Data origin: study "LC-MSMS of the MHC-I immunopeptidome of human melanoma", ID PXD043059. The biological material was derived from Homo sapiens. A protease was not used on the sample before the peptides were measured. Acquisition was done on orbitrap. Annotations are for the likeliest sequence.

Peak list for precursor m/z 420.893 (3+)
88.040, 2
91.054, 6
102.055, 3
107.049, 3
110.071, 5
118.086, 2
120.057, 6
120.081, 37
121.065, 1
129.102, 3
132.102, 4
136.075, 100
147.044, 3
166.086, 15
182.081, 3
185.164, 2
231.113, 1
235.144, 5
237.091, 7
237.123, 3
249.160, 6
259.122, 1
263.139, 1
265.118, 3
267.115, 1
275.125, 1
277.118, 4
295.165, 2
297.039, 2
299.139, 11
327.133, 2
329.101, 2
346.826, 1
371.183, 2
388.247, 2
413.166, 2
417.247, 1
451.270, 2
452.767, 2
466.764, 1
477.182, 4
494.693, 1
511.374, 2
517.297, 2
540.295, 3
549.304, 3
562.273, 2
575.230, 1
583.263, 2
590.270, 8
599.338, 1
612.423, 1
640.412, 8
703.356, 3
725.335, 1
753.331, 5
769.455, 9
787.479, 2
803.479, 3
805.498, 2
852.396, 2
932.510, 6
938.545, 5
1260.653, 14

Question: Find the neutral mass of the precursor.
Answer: 1259.657 Da. Working: subtract the proton mass 1.00728 from the m/z, then multiply by 3.

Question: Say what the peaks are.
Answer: 166.086 y1; 805.498 y6; 549.304 y8++; 327.133 b2; 277.118 y2-H2O; 787.479 y6-H2O; 540.295 y8-H2O++; 299.139 a2; 511.374 internal-KRLL; 102.055 immonium E; 120.081 immonium F; 136.075 immonium Y

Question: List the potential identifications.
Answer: {"YYEKRLLEF": "95%"}

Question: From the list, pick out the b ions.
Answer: b2.

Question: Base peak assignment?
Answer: The peak at m/z 136.075 is assigned to immonium Y, which represents the immonium ion of tyrosine.

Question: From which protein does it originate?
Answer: Cyclin-H (CCNH, P51946), residues 59 to 67.